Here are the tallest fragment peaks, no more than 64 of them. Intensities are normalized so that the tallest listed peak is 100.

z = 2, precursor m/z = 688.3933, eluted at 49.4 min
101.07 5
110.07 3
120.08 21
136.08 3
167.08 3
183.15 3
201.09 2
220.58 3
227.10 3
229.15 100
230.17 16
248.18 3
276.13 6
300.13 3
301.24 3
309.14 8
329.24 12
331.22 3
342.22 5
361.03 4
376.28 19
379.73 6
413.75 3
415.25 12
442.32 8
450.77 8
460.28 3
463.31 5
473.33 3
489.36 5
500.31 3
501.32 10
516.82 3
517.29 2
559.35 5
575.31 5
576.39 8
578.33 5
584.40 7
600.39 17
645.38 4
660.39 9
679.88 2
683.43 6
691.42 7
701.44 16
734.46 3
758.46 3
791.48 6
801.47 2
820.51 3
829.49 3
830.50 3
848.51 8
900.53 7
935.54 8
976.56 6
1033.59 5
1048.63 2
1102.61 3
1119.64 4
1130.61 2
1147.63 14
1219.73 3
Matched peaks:
229.15	y2+ +PL
331.22	b1+ +[TMT6plex]-T
501.32	b3+ +GL
600.39	b4+ +V
701.44	b5+ +T
848.51	b6+ +F
976.56	b7+ +Q
1033.59	b8+ +G
1147.63	b9+ +N
683.43	b5-H2O+
830.50	b6-H2O+
1130.61	b9-NH3+
473.33	a3+
820.51	a6+
1119.64	a9+
679.88	parent-NH3++
276.13	int. FQ
300.13	int. QGN
101.07	imm Q
120.08	imm F
230.17	tag ion
Rank 1: [TMT6plex]-TGLVTFQGNPL (confidence 0.99)
Molecular formula: C60[13C]4H103N14[15N]O18; Calculated mass: 1374.7710 Da; Mass error: +0.8 ppm; Intensity explained: 53%; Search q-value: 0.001; Measured neutral mass: 1374.772 Da; Specificity: one end was not made by the enzyme; Order not fixed by the main ion series: G2-L3, P10-L11

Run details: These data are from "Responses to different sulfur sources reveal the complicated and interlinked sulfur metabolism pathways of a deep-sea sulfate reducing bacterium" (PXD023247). The sample under study is from Oceanidesulfovibrio marinus. Experimental condition: run type: fraction series; strain: CS1; material: cells. Proteins were subjected to digestion with trypsin. MS2 spectra: HCD, acquired on Q Exactive Plus.